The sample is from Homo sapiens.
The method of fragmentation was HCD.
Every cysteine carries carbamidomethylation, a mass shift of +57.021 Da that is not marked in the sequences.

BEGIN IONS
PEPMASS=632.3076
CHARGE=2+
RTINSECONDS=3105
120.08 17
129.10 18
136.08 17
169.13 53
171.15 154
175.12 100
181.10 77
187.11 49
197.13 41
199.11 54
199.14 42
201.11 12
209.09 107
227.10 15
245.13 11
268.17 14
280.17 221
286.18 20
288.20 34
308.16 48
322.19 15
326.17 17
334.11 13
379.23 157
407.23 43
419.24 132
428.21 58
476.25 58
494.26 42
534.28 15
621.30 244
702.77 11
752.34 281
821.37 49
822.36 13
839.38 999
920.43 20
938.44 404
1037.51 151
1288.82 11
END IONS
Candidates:
#1 EPVVSMSDMLR - 99%
Formula: C52H90N14O18S2; Calculated monoisotopic mass: 1262.5999 Da; Mass error: +0.6 ppm; Intensity explained: 82%; Backbone bonds with an ion: 9 of 10; Source protein: Vacuolar protein sorting-associated protein 4B (VPS4B, O75351); Taxon: Homo sapiens; Measured neutral mass: 1262.601 Da; Order not fixed by the main ion series: E1-P2
Explained peaks: 169.13 = PV-CO internal, 171.15 = VV-CO internal, 175.12 = y1, 187.11 = VS internal, 197.13 = PV internal, 199.11 = a2, 199.14 = VV internal, 209.09 = b2-H2O, 227.10 = b2, 245.13 = ML internal, 268.17 = VVS-H2O internal, 286.18 = VVS internal, 288.20 = y2, 308.16 = b3-H2O, 326.17 = b3, 334.11 = MSD internal, 407.23 = b4-H2O, 419.24 = y3, 494.26 = b5-H2O, 534.28 = y4, 621.30 = y5, 752.34 = y6, 821.37 = y7-H2O, 822.36 = y7-NH3, 839.38 = y7, 920.43 = y8-H2O, 938.44 = y8, 1037.51 = y9